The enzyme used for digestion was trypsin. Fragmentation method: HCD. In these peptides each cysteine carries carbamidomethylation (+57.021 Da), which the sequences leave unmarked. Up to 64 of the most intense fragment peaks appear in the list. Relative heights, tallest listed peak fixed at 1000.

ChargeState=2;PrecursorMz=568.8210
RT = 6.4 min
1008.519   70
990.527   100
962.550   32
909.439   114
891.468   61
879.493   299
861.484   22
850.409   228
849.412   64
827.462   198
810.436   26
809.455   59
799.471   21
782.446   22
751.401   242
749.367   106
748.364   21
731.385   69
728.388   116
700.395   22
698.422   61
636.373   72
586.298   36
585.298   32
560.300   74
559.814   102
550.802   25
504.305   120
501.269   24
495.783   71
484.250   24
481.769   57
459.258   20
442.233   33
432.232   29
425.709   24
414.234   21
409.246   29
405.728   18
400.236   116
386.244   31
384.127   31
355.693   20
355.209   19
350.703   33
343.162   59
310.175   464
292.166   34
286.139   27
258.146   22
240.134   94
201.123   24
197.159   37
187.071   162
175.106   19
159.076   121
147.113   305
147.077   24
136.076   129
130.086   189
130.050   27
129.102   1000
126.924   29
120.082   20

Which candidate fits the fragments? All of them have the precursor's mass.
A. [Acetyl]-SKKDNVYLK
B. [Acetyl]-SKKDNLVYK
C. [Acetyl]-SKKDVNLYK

Candidate B. Matched ions (b and y): 10 for A, 15 for B and 13 for C.

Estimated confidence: 0.99
Explained peaks: 129.10 y1-H2O; 130.05 b1; 130.09 y1-NH3; 136.08 imm Y; 147.11 y1; 240.13 b2-H2O; 258.15 b2; 292.17 y2-H2O; 310.18 y2; 343.16 int(DNL); 355.69 b6-H2O++; 386.24 b3; 405.73 b7-NH3++; 409.25 y3; 414.23 b7++; 442.23 int(DNLV); 484.25 b4-NH3; 495.78 y8-NH3++; 501.27 b4; 504.31 y8++; 559.81 precursor-H2O++; 560.30 precursor-NH3++; 636.37 y5; 728.39 b6; 751.40 y6; 799.47 a7; 809.46 b7-H2O; 810.44 b7-NH3; 827.46 b7; 861.48 y7-H2O; 879.49 y7; 990.53 b8
Probable co-eluting peptide: DAVTYTEHAK (2+, m/z 567.78): 187.07 b2; 286.14 b3; 355.21 y3; 585.30 y5; 748.36 y6; 849.41 y7